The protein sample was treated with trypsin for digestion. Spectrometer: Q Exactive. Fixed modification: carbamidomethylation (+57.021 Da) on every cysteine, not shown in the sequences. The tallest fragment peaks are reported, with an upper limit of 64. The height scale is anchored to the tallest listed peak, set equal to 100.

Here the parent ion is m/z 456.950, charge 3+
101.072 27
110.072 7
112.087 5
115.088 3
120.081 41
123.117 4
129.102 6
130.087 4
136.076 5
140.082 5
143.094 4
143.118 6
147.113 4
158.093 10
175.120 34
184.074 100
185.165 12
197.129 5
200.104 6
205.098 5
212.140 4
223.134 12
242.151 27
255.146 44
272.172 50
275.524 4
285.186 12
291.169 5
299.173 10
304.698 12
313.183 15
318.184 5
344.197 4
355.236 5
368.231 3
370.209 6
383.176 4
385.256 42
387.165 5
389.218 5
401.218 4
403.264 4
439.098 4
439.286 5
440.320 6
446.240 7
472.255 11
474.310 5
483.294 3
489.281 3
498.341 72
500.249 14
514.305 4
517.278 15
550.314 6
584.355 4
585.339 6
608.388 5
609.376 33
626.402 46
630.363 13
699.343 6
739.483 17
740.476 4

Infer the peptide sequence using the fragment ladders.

Precursor (3+) at m/z 456.950: neutral mass 1367.828 Da.

With water plus a proton (19.018) as the starting point, the y ladder from the C-terminus reads:
y1 175.120: +156.102 = R
y2 272.172: +97.052 = P
y3 385.256: +113.084 = L/I
y4 498.341: +113.085 = L/I
y5 626.402: +128.061 = Q
y6 739.483: +113.081 = L/I
MH+ - last y ion: 629.35 = unidentified residues

The b ions, taken from the N-terminus, build up from a proton (1.007):
b2 205.098: +204.091 = a mass that would fit F + G
b3 318.184: +113.086 = L/I
b4 446.240: +128.056 = Q
b5 517.278: +71.038 = A
b6 630.363: +113.085 = L/I

Combined: {204.091}LQALLQLLPR. These steps give only the mass of each gap. Any L could be I.

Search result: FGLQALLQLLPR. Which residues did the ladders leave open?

- FG: calculated 204.090, observed 204.091
Whole peptide: calculated 1367.829 Da, measured 1367.828.

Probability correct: 99%
Matched peaks: imm(Q) 101.072; imm(R-NH3) 112.087; imm(F) 120.081; y1-NH3 158.093; y1 175.120; int QA 200.104; b2 205.098; int LQ 242.151; y2-NH3 255.146; y2 272.172; int GLQ 299.173; b3 318.184; int LLQ 355.236; y3-NH3 368.231; int GLQA 370.209; y3 385.256; b4 446.240; a5 489.281; y4 498.341; b5-NH3 500.249; b5 517.278; y5-NH3 609.376; y5 626.402; b6 630.363; y6 739.483